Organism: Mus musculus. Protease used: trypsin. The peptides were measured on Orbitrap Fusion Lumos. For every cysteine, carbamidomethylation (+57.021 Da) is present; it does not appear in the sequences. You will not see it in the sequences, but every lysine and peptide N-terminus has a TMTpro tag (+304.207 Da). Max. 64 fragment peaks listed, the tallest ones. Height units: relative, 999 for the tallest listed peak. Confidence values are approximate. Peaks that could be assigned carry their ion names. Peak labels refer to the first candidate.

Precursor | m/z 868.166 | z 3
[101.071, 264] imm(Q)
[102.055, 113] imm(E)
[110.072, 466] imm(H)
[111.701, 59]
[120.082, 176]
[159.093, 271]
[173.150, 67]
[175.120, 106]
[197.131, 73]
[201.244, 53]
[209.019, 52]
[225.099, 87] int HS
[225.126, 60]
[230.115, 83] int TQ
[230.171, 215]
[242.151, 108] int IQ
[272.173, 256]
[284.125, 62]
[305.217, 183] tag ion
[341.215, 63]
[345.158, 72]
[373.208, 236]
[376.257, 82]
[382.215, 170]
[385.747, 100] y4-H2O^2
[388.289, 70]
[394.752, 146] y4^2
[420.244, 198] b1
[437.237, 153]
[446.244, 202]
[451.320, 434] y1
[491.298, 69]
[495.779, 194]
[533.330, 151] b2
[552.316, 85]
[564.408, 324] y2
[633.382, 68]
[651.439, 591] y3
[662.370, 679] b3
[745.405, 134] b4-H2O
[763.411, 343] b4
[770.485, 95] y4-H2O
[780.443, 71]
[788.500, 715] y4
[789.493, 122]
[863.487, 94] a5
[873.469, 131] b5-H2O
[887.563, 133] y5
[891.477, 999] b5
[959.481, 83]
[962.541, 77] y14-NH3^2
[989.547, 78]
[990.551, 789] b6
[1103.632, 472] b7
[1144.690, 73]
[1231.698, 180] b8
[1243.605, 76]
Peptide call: DLETQVIQLNEQVHSLK
Confidence: 99%
Also possible: none in contention
Modifications: only the fixed ones; Chemical formula: C102[13C]14H194N26[15N]4O36; Calculated mass: 2601.4623 Da; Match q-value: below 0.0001; Protein: Microtubule-associated protein RP/EB family member 2 (Mapre2, Q8R001); Residues: 238-254; Order not fixed by the main ion series: L9-Q12